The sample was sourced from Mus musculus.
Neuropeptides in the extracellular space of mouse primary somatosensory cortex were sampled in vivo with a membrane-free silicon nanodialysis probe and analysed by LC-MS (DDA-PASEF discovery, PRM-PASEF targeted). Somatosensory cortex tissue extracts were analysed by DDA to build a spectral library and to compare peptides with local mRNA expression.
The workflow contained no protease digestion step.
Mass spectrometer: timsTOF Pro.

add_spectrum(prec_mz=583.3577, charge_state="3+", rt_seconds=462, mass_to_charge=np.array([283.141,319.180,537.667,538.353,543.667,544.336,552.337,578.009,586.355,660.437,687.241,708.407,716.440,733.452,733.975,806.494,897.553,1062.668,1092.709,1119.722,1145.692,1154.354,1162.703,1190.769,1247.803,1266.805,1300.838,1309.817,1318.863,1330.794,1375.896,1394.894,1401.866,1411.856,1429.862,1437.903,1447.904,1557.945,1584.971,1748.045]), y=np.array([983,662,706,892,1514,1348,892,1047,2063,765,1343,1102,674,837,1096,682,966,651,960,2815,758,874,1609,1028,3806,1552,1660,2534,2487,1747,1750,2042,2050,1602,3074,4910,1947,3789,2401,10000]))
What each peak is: a2 at 283.14, y6 at 586.36, b5 at 708.41, b14-NH3++ at 806.49, b9-NH3 at 1145.69, b9 at 1162.70, y12 at 1309.82, b11 at 1330.79, a12 at 1401.87, b12-H2O at 1411.86, b12 at 1429.86, y13 at 1437.90, b13 at 1557.95, y14 at 1584.97, precursor at 1748.05
Top candidate: YFKLRPKKTPAVKAT
ID confidence: very strong
Other possibilities: none found
Precursor mass error: +0.2 ppm; Backbone bonds with an ion: 8 of 14; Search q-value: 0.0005; Protein: ATP synthase F(0) complex subunit k, mitochondrial (Atp5mk, Q78IK2); Position in protein: 44-58